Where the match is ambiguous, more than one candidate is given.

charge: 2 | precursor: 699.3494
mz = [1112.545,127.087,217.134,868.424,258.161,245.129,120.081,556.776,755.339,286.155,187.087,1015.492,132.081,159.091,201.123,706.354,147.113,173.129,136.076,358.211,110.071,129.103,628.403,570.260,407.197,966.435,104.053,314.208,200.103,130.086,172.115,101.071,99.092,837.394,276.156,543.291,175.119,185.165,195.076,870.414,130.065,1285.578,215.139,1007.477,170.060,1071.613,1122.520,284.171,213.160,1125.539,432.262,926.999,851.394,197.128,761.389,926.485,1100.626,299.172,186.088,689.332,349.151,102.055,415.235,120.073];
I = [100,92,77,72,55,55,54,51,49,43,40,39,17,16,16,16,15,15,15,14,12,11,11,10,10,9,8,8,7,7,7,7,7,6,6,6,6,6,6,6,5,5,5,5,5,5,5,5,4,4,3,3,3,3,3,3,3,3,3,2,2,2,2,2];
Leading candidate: VWPFLGQYMEK (very high)
Modifications: none; Chemical formula: C68H96N14O16S; Calculated monoisotopic mass: 1396.6849 Da; Bond coverage: 8 of 10; Source protein: Extended synaptotagmin-1 (ESYT1, Q9BSJ8); Residues: 149-159; Protein's organism: Homo sapiens; Neutral mass: 1396.684 Da
Explained peaks:
- y9, 1112.545
- int(PF-CO), 217.134
- y7, 868.424
- a2, 258.161
- int(PF), 245.129
- immonium F, 120.081
- y9++, 556.776
- y6, 755.339
- b2, 286.155
- y8, 1015.492
- immonium W, 159.091
- int(PFLGQY), 706.354
- y1, 147.113
- immonium Y, 136.076
- int(PFL), 358.211
- y1-H2O, 129.103
- y4, 570.260
- y3, 407.197
- immonium M, 104.053
- y1-NH3, 130.086
- immonium Q, 101.071
- y2, 276.156
- int(PFLGQ), 543.291
- y7-NH3, 851.394
- int(LGQ), 299.172
- int(GQ), 186.088
- int(GQY), 349.151
- immonium E, 102.055
- int(PFLG), 415.235

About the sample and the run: Origin (species): Homo sapiens. Sample details: run type: fraction series; strain: Hep3B; material: cells; health: hepatocellular carcinoma; method: Q Exactive, data-dependent LC-MS/MS; fraction: fraction 19. The fragmentation method was HCD.